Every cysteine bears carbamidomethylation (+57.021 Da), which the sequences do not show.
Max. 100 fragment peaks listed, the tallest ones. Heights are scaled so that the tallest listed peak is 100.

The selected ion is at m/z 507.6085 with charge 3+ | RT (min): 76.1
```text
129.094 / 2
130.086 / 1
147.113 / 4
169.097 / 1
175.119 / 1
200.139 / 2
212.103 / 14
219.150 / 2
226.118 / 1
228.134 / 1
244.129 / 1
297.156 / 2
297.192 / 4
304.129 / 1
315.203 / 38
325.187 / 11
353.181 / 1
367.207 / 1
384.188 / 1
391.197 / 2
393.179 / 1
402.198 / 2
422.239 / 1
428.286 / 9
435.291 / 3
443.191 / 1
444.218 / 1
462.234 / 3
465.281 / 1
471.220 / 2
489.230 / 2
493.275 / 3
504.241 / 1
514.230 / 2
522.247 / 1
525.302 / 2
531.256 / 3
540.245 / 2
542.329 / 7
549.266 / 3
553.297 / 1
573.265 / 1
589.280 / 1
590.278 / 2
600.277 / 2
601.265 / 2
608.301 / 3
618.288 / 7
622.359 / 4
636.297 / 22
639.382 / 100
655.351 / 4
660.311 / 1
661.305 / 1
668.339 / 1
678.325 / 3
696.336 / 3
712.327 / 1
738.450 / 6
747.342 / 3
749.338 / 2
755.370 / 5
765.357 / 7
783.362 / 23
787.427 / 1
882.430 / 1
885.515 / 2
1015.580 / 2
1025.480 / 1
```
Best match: DKASSFFVPNLPAK [99%]
PTMs: none
Precursor error: +0.1 ppm
Bond coverage: 10 of 13
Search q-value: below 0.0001
From protein: Amine oxidase domain-containing protein (g.28406, A0A1B6GBZ3)
Location: 342-355
Annotated peaks: y1-NH3+ at 130.09, y1+ at 147.11, internal PA at 169.10, y2-H2O+ at 200.14, internal PN at 212.10, b2-H2O+ at 226.12, internal NL at 228.13, b2+ at 244.13, b3-H2O+ at 297.16, y3-H2O+ at 297.19, y3+ at 315.20, internal PNL at 325.19, b4-H2O+ at 384.19, internal ASSF at 393.18, b4+ at 402.20, internal PNLP at 422.24, y4+ at 428.29, b5-H2O+ at 471.22, b5+ at 489.23, internal PNLPA at 493.28, y5-NH3+ at 525.30, y5+ at 542.33, a6+ at 608.30, b6-H2O+ at 618.29, y6-NH3+ at 622.36, b6+ at 636.30, y6+ at 639.38, y7+ at 738.45, a7+ at 755.37, b7-H2O+ at 765.36, b7+ at 783.36, b8+ at 882.43, y8+ at 885.52

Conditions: Sample details: organism: Cuerna striata; material: spermatostyles (pooled from several males); extract: SDS-PAGE gel slice, in-gel tryptic digest; fraction: gel slice 2. Peptides were produced with trypsin as the protease. The mass spectrometer was Orbitrap Fusion Lumos.